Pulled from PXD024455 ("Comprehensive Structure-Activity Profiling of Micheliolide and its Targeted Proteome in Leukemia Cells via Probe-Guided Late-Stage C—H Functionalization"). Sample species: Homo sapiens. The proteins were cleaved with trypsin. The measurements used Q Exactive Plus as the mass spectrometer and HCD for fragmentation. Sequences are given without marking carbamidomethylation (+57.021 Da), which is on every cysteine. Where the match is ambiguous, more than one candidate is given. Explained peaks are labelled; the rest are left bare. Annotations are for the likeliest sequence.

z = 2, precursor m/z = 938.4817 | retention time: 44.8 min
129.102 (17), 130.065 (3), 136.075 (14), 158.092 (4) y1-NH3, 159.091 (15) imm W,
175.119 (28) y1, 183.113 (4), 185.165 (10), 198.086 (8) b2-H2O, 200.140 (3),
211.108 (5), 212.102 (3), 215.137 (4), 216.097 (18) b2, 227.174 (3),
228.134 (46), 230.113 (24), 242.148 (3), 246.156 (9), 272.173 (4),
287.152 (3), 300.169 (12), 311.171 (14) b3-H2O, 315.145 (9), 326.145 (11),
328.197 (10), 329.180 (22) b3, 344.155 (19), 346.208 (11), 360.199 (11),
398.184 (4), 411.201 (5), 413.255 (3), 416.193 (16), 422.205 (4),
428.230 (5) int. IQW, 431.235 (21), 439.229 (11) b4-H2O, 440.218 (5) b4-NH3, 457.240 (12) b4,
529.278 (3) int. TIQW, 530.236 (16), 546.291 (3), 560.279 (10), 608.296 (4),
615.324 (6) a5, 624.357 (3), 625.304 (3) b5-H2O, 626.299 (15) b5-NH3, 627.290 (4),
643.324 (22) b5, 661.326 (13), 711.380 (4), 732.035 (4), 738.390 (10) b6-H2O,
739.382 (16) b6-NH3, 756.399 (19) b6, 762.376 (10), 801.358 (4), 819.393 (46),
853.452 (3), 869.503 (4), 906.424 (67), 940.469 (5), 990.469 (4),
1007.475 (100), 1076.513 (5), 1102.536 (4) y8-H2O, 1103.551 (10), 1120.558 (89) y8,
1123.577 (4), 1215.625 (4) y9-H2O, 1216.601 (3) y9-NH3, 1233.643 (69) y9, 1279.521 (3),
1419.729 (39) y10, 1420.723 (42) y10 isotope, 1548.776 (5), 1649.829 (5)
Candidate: NTIQWLENELNRW[Trp->Kynurenin]R - unlikely, 30%
Precursor neutral mass: 1874.949 Da